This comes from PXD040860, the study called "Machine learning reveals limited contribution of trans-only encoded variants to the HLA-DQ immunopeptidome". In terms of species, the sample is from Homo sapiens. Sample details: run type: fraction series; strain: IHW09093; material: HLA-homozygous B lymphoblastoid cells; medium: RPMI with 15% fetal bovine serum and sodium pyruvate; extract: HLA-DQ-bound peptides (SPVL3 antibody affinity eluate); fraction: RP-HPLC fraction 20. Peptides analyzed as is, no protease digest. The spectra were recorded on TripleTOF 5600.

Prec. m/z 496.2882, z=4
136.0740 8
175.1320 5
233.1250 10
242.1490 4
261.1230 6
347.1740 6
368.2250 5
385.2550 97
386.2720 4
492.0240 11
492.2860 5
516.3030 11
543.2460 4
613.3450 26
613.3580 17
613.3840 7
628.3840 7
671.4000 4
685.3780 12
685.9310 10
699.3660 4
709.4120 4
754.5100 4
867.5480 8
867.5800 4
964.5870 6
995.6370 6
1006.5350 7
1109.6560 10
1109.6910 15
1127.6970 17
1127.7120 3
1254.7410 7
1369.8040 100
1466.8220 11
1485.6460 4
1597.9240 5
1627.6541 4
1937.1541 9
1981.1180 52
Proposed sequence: YPPKKVTTVIQNPMPIR (probable)
PTMs: none
Precursor error: +2.7 ppm
Matched intensity: 63%
Cleavages seen: 6 of 16
From protein: B-cell receptor CD22 (CD22, P20273)
Residues: 417-433
Protein's organism: Homo sapiens
Order not fixed by the main ion series: Y1-P2, P3-I10, P15-R17
Fragment ions:
* 136.0740 = imm. Y
* 233.1250 = a2
* 242.1490 = int IQ
* 261.1230 = b2
* 368.2250 = y3-NH3
* 385.2550 = y3
* 492.0240 = prec-NH3++++
* 516.3030 = y4
* 613.3450 = y5
* 628.3840 = b11++
* 685.3780 = b12++
* 1109.6560 = b10-H2O
* 1127.6970 = b10
* 1369.8040 = b12
* 1466.8220 = b13
* 1597.9240 = b14